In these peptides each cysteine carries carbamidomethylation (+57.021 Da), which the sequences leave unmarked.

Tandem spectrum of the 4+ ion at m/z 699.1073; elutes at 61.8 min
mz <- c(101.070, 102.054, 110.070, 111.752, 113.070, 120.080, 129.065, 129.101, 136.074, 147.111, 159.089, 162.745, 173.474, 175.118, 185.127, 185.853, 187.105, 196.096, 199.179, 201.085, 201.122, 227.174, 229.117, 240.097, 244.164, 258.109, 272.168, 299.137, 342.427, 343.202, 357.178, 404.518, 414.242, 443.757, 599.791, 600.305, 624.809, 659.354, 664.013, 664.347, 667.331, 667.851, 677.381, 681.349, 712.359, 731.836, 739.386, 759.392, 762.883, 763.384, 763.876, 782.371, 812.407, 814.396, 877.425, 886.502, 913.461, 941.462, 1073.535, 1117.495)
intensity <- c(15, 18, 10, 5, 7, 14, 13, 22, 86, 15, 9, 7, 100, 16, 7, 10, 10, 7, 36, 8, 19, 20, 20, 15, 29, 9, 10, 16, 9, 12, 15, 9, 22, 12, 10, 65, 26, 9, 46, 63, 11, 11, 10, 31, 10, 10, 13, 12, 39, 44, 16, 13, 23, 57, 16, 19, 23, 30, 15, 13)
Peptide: IISAEKHPDADALYVEQVDVGEAAPR
ID confidence: probable
PTMs: none
Formula: C122H193N33O42
Theoretical neutral mass: 2792.3981 Da
Precursor mass error: +0.7 ppm
Labelled peaks:
* 101.070 = imm Q
* 102.054 = imm E
* 110.070 = imm H
* 136.074 = imm Y
* 175.118 = y1
* 199.179 = a2
* 227.174 = b2
* 272.168 = y2
* 343.202 = y3
* 414.242 = y4
* 600.305 = y6
* 624.809 = b12++
* 681.349 = b13++
* 762.883 = b14++
* 763.384 = b14++ iso1
* 812.407 = b15++
* 814.396 = y8
* 913.461 = y9

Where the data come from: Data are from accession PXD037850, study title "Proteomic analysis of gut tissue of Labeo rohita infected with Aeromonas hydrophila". Organism: Labeo rohita. Proteomic comparison of intestine tissue of Labeo rohita (rohu) infected with Aeromonas hydrophila versus PBS-injected controls, sampled 48 hours after challenge. Label-free discovery proteomics on four pooled samples per group, with targeted SRM validation. The sample: material: intestine tissue; treatment: vehicle (PBS injection); time: 48 hours post infection. Digestion protease: trypsin. Precursors were fragmented using HCD; instrument: Orbitrap Fusion.